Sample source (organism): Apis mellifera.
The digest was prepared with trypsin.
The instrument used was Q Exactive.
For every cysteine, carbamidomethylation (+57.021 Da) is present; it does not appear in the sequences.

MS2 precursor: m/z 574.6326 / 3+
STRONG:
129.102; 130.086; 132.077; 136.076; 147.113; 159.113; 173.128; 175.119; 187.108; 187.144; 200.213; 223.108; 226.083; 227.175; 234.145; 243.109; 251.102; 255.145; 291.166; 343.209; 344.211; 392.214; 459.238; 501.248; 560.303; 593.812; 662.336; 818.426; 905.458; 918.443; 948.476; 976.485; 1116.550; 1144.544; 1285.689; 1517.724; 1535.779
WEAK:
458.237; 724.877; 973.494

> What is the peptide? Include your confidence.
SVSYVGRPTGASPATGSK
Est. probability: 0.99

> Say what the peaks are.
[(129.102, "y1-H2O"), (130.086, "y1-NH3"), (136.076, "Y immonium"), (147.113, "y1"), (159.113, "a2"), (187.108, "b2"), (223.108, "int SY-CO"), (234.145, "y2"), (251.102, "int SY"), (291.166, "y3"), (392.214, "y4"), (560.303, "y6"), (593.812, "y13²⁺"), (724.877, "y15²⁺"), (973.494, "y11"), (1285.689, "y14"), (1535.779, "y16")]

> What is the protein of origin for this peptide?
2-oxoglutarate dehydrogenase, mitochondrial (LOC408286, A0A7M7IJX7), residues 1025 to 1042.